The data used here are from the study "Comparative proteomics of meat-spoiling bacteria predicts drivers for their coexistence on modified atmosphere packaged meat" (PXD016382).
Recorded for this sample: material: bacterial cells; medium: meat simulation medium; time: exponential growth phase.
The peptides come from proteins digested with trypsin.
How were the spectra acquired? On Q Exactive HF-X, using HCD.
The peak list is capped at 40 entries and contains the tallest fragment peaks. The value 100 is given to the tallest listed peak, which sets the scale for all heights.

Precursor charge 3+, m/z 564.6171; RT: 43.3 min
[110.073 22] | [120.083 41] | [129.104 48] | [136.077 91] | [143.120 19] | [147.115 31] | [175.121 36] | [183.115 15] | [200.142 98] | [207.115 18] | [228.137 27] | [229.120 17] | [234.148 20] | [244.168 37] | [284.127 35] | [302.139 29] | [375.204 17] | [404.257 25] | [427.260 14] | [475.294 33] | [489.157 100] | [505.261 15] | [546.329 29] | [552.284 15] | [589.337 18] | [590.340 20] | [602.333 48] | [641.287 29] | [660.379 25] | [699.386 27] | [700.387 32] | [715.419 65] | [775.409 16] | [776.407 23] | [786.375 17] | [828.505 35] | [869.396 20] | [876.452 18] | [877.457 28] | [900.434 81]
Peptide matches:
* NNHFQLDYNAAGLSK - 99%
Elemental formula: C74H110N22O24 | Explained intensity: 31% | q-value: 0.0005 | Observed mass: 1690.829 Da
What each peak is:
[110.073 22] "imm(H)" | [120.083 41] "imm(F)" | [129.104 48] "y1-18" | [136.077 91] "imm(Y)" | [143.120 19] "?" | [147.115 31] "y1" | [175.121 36] "?" | [183.115 15] "?" | [200.142 98] "?" | [207.115 18] "?" | [228.137 27] "?" | [229.120 17] "?" | [234.148 20] "y2" | [244.168 37] "?" | [284.127 35] "?" | [302.139 29] "?" | [375.204 17] "?" | [404.257 25] "y4" | [427.260 14] "?" | [475.294 33] "y5" | [489.157 100] "?" | [505.261 15] "?" | [546.329 29] "y6" | [552.284 15] "?" | [589.337 18] "?" | [590.340 20] "?" | [602.333 48] "?" | [641.287 29] "b5" | [660.379 25] "y7" | [699.386 27] "?" | [700.387 32] "?" | [715.419 65] "?" | [775.409 16] "?" | [776.407 23] "?" | [786.375 17] "?" | [828.505 35] "?" | [869.396 20] "b7" | [876.452 18] "?" | [877.457 28] "?" | [900.434 81] "?"